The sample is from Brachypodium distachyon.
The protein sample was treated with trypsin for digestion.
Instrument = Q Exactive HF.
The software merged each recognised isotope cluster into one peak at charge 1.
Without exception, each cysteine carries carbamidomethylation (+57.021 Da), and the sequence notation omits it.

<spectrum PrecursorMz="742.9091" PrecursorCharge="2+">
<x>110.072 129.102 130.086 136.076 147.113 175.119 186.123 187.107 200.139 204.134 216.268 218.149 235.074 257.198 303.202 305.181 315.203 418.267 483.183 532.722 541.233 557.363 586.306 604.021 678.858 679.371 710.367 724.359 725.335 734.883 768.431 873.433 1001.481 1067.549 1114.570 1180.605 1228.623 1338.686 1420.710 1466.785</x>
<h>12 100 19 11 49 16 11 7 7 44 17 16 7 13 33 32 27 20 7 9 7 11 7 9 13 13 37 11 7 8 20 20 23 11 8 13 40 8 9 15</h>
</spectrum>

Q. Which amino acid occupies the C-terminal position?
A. K (lysine).

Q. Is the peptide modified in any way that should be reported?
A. No, none to report.

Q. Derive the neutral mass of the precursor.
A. 1483.804 Da. Working: subtract the proton mass 1.00728 from the m/z, then multiply by 2.

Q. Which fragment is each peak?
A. 147.113 [y1], 218.149 [y2], 305.181 [y3], 418.267 [y4], 710.367 [y6], 873.433 [y7], 1001.481 [y8], 1114.570 [y9], 1228.623 [y10], 678.858 [y11++], 257.198 [b2], 1067.549 [b8], 1338.686 [b11], 129.102 [y1-H2O], 130.086 [y1-NH3], 200.139 [y2-H2O], 136.076 [imm Y]

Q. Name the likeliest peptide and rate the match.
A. KKNLQYYEISAK
P(correct): 0.99

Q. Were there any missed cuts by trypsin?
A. The missed-cleavage count is 2, with no cut after K1 and K2.

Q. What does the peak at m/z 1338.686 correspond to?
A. The peak at m/z 1338.686 belongs to b11, i.e. the first 11 residues (KKNLQYYEISA), charge 1+.

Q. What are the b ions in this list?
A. b2, b8 and b11.